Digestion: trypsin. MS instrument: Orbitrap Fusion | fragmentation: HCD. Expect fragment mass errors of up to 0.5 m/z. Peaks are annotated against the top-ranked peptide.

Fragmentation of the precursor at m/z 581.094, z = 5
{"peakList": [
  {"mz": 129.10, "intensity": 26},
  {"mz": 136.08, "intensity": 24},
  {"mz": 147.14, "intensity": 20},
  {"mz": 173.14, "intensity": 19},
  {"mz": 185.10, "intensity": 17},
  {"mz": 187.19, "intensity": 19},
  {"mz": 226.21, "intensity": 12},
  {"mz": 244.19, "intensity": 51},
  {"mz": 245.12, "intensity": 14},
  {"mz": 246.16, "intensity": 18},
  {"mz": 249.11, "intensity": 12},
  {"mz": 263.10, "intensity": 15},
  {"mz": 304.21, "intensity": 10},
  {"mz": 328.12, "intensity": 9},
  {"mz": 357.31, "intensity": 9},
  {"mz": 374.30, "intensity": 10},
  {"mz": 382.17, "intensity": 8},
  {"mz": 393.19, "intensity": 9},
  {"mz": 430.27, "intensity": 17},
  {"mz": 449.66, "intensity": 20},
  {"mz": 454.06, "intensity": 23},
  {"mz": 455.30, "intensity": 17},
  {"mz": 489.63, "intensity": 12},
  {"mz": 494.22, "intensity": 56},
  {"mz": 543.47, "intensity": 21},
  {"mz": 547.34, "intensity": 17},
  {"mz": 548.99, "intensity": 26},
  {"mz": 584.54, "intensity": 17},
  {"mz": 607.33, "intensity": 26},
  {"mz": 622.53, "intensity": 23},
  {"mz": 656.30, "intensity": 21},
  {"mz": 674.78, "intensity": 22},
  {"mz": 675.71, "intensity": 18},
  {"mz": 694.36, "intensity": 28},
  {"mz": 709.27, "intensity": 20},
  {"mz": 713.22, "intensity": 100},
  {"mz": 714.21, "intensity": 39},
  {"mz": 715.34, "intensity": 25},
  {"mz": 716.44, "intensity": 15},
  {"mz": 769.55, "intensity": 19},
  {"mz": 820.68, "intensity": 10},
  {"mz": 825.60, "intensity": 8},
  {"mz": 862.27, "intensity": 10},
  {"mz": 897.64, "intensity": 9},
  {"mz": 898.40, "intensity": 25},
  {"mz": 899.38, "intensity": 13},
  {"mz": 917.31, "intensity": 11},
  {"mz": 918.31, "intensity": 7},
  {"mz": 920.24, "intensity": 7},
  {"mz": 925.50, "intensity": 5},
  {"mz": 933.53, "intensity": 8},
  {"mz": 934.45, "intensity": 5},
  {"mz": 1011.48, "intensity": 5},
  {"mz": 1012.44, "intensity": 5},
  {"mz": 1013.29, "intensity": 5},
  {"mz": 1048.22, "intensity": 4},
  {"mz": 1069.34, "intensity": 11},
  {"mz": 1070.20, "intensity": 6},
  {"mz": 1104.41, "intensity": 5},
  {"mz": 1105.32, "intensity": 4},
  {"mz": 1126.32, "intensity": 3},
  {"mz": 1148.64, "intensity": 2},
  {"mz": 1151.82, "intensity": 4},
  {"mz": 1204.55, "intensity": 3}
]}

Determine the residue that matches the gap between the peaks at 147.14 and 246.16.
Subtraction gives 99.02, which matches the residue mass of valine (V) (99.07).

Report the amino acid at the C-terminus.
That is lysine (K).

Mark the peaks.
* 713.22 = b20+++
* 494.22 = y4+
* 694.36 = y6+
* 129.10 = y1-H2O+
* 607.33 = y5+
* 136.08 = immonium Y
* 147.14 = y1+
* 246.16 = y2+
* 584.54 = b16+++
* 1069.34 = b20++
* 304.21 = y5++
* 393.19 = y3+
* 382.17 = b7++
* 933.53 = b17++
* 1011.48 = b19++
* 1204.55 = b23++

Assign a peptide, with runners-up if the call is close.
1. IGQDYKGRVSVPTHPDDVGDASLTM(+15.99)VK	secure